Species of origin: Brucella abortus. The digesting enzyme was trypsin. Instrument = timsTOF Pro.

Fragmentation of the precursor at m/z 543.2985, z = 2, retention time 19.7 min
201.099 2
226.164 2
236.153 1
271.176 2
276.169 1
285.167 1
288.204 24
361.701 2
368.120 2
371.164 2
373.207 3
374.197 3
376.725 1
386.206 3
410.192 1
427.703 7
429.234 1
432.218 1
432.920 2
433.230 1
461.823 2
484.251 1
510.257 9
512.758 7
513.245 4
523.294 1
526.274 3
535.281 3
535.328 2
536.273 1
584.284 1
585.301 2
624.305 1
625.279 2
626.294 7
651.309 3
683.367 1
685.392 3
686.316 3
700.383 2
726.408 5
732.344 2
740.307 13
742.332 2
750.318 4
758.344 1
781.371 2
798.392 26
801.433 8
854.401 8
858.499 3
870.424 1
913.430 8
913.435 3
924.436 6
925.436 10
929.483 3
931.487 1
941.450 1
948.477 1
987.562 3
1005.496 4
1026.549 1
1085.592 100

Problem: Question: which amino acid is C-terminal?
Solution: R (arginine).

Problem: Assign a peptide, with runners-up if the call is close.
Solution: {"RQPMAVDLR": 0.95}

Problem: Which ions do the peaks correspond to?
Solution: y2-NH3 (271.176), b2 (285.167), y2 (288.204), y3-NH3 (386.206), b6 (683.367), b7-NH3 (781.371), b7 (798.392), y7 (801.433), y8 (929.483), precursor (1085.592)

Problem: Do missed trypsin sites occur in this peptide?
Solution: 1 left uncut: after R1.

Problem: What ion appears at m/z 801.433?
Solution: At m/z 801.433 the ion is y7, which denotes the last 7 residues (PMAVDLR), charge 1+.